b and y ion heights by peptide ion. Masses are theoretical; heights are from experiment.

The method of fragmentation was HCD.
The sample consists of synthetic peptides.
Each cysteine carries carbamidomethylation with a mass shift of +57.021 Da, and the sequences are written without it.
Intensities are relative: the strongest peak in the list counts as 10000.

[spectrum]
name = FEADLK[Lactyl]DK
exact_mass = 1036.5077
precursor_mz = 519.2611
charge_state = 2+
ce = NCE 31
147.113|2683 <y1>, 262.140|1443 <y2>, 277.118|4836 <b2>, 348.155|483 <b3>,
381.206|116 <y6²⁺>, 462.256|2102 <y3>, 463.182|278 <b4>, 575.340|2861 <y4>,
690.367|1710 <y5>, 761.404|10000 <y6>, 890.447|2927 <y7>

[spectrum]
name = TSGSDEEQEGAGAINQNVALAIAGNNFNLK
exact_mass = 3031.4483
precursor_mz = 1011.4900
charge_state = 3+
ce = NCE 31
147.113|1186 <y1>, 189.087|461 <b2>, 260.197|980 <y2>, 261.158|54 <y4²⁺>,
333.140|553 <b4>, 374.240|1605 <y3>, 375.201|116 <y6²⁺>, 448.167|440 <b5>,
495.772|231 <y9²⁺>, 521.308|612 <y4>, 577.210|616 <b6>, 635.351|751 <y5>,
706.253|809 <b7>, 749.394|1934 <y6>, 806.416|10000 <y7>, 834.311|2524 <b8>,
877.453|8701 <y8>, 963.354|2056 <b9>, 971.529|63 <y19²⁺>, 990.537|5000 <y9>,
1020.375|441 <b10>, 1061.574|4265 <y10>, 1091.412|1346 <b11>, 1148.434|409 <b12>,
1174.658|2217 <y11>, 1219.471|1202 <b13>, 1245.695|4282 <y12>, 1332.555|2078 <b14>,
1344.763|892 <y13>, 1446.598|545 <b15>, 1458.806|712 <y14>, 1574.656|288 <b16>,
1787.768|91 <b18>, 1813.992|34 <y17>

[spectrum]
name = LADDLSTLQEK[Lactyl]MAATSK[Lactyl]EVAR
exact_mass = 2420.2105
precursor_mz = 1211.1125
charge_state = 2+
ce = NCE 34
175.119|5688 <y1>, 185.128|2333 <b2>, 246.156|2551 <y2>, 300.155|2871 <b3>,
345.224|3066 <y3>, 415.182|6611 <b4>, 474.267|1531 <y4>, 528.266|1324 <b5>,
674.383|1469 <y5>, 761.415|3960 <y6>, 862.463|5742 <y7>, 933.500|6841 <y8>,
1004.537|9009 <y9>, 1135.578|10000 <y10>, 1335.694|8413 <y11>, 1464.736|8042 <y12>,
1592.795|8828 <y13>, 1705.879|4888 <y14>, 1806.927|2103 <y15>, 1893.959|1910 <y16>

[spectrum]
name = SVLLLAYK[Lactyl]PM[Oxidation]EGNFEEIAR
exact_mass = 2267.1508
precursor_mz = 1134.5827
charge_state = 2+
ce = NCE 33
175.119|1530 <y1>, 187.108|3291 <b2>, 246.156|538 <y2>, 300.192|9126 <b3>,
359.240|1014 <y3>, 413.276|4080 <b4>, 488.283|1109 <y4>, 526.360|1412 <b5>,
597.397|1229 <b6>, 617.325|461 <y5>, 654.798|1038 <y11²⁺>, 754.856|188 <y12²⁺>,
760.460|196 <b7>, 764.394|464 <y6>, 878.437|366 <y7>, 935.458|2357 <y8>,
1064.501|1009 <y9>, 1211.536|338 <y10>, 1308.589|10000 <y11>, 1508.705|1746 <y12>,
1671.768|1768 <y13>, 1742.805|1461 <y14>, 1855.890|505 <y15>

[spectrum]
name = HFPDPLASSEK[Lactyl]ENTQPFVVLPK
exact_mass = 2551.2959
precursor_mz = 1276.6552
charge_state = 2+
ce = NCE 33
147.113|1847 <y1>, 244.166|9507 <y2>, 285.135|10000 <b2>, 357.250|3167 <y3>,
456.318|1047 <y4>, 497.214|2340 <b4>, 555.386|407 <y5>, 707.351|1053 <b6>,
778.388|2515 <b7>, 799.508|1858 <y7>, 813.376|684 <b14²⁺>, 865.420|684 <b8>,
1081.495|850 <b10>, 1098.534|467 <b19²⁺>, 1142.657|364 <y10>, 1281.611|831 <b11>,
1410.654|751 <b12>, 1524.697|589 <b13>, 1753.803|1554 <b15>

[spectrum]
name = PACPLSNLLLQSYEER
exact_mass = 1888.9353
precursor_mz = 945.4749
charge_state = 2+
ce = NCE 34
169.097|4814 <b2>, 175.119|3901 <y1>, 304.162|2177 <y2>, 329.128|8887 <b3>,
426.181|334 <b4>, 433.204|428 <y3>, 539.265|501 <b5>, 596.267|787 <y4>,
626.297|331 <b6>, 683.299|2786 <y5>, 781.415|452 <y13²⁺>, 811.358|3296 <y6>,
853.424|541 <b8>, 924.442|4873 <y7>, 1037.526|5195 <y8>, 1150.610|2479 <y9>,
1264.653|3752 <y10>, 1351.685|6870 <y11>, 1464.769|1855 <y12>, 1561.822|10000 <y13>,
1721.853|583 <y14>, 1792.890|291 <y15>

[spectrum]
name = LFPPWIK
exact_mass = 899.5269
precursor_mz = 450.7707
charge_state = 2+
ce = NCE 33
147.113|752 <y1>, 260.197|1040 <y2>, 261.160|870 <b2>, 320.694|2556 <y5²⁺>,
446.276|1079 <y3>, 543.329|5244 <y4>, 640.382|10000 <y5>, 787.450|280 <y6>

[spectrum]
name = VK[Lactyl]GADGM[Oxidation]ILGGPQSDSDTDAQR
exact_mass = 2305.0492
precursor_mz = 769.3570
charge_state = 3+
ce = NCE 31
175.119|5132 <y1>, 295.648|550 <y5²⁺>, 300.192|1057 <b2>, 303.178|1456 <y2>,
357.213|1287 <b3>, 374.171|853 <b7²⁺>, 374.215|1975 <y3>, 428.250|1873 <b4>,
430.713|583 <b8²⁺>, 543.277|1962 <b5>, 561.737|1105 <y10²⁺>, 590.289|2998 <y5>,
592.803|88 <b12²⁺>, 600.299|1429 <b6>, 610.263|5137 <y11²⁺>, 638.774|779 <y12²⁺>,
723.826|227 <y14²⁺>, 747.334|10000 <b7>, 792.348|3652 <y7>, 860.418|1599 <b8>,
907.375|3152 <y8>, 973.502|1331 <b9>, 994.407|4634 <y9>, 1030.524|251 <b10>,
1066.476|87 <b21²⁺>, 1122.466|183 <y10>, 1184.598|181 <b12>, 1219.519|1754 <y11>,
1276.540|923 <y12>, 1312.657|742 <b13>, 1333.562|4216 <y13>, 1446.646|310 <y14>

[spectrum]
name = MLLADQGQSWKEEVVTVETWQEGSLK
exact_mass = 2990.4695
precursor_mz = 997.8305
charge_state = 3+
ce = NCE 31
147.113|2446 <y1>, 245.132|10000 <b2>, 260.197|599 <y2>, 267.150|234 <y5²⁺>,
331.179|142 <y6²⁺>, 347.229|1429 <y3>, 358.216|2158 <b3>, 404.250|3450 <y4>,
424.219|226 <y7²⁺>, 429.253|1475 <b4>, 533.293|2235 <y5>, 629.816|897 <b11²⁺>,
661.352|697 <y6>, 672.339|1448 <b6>, 694.337|155 <b12²⁺>, 729.360|649 <b7>,
758.859|1349 <b13²⁺>, 808.393|521 <b14²⁺>, 847.431|2817 <y7>, 857.419|1146 <b8>,
867.433|311 <y15²⁺>, 931.481|303 <y16²⁺>, 944.451|1245 <b9>, 948.479|2649 <y8>,
1022.506|120 <b18²⁺>, 1068.036|196 <y18²⁺>, 1077.521|5654 <y9>, 1160.576|486 <y20²⁺>,
1176.589|1240 <y10>, 1224.606|388 <y21²⁺>, 1258.625|162 <b11>, 1277.637|4082 <y11>,
1282.119|191 <y22²⁺>, 1317.638|1890 <y23²⁺>, 1366.647|1222 <b24²⁺>, 1374.180|338 <y24²⁺>,
1376.706|2034 <y12>, 1387.667|441 <b12>, 1430.722|329 <y25²⁺>, 1475.774|1066 <y13>,
1714.847|652 <b15>, 1733.859|274 <y15>, 1861.954|475 <y16>

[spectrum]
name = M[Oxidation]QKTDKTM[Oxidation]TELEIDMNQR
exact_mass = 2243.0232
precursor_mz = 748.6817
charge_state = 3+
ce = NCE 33
175.119|7153 <y1>, 417.220|1327 <y3>, 548.261|4048 <y4>, 663.288|4929 <y5>,
776.372|5649 <y6>, 905.415|7778 <y7>, 1018.499|7261 <y8>, 1147.541|3076 <y9>,
1248.589|10000 <y10>

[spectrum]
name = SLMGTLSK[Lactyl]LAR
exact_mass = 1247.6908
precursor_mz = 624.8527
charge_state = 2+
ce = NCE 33
175.119|1682 <y1>, 201.123|3916 <b2>, 246.156|758 <y2>, 332.164|195 <b3>,
359.240|697 <y3>, 380.240|156 <y6²⁺>, 389.185|176 <b4>, 459.274|194 <y8²⁺>,
524.795|243 <y9²⁺>, 559.356|986 <y4>, 646.388|4319 <y5>, 759.472|3132 <y6>,
860.520|2144 <y7>, 917.541|10000 <y8>, 1048.582|6733 <y9>